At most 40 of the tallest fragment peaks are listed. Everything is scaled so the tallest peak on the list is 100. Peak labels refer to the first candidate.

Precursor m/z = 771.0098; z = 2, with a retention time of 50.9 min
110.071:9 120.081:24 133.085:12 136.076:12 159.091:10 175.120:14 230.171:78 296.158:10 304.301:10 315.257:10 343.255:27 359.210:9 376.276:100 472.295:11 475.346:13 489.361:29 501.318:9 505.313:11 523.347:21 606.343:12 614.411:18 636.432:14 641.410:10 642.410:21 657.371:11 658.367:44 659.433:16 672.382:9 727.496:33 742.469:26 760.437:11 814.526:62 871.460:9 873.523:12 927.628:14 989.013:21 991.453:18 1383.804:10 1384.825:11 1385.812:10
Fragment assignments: y1 +K[TMT6plex] 376.276, y2 +E 505.313, y5 +PVI 814.526, b1 +[TMT6plex]-L 343.255, b3 +GT 501.318, b4 +L 614.411, b5 +L 727.496, a1 315.257, cleaved tag 230.171
Possible peptides:
- [TMT6plex]-LGTLLPVIEK[TMT6plex] 0.99
Calculated mass: 1540.0006 Da
Error: +2.9 ppm
Intensity explained: 43%
Bond coverage: 6 of 9
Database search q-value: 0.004
Protein match: UTP20 small subunit processome component (Utp20, F1LXT3)
Residues: 2410-2419
Protein's organism: Rattus norvegicus
Order taken from the database: G2-T3, P6-I8

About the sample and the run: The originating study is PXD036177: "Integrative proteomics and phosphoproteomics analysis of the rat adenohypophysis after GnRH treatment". Sample origin: Rattus norvegicus. Recorded for this sample: material: adenohypophysis; multiplexed conditions: negative control and GnRH (gonadorelin) treated. Enzyme: trypsin. Data were collected with HCD fragmentation on Q Exactive HF.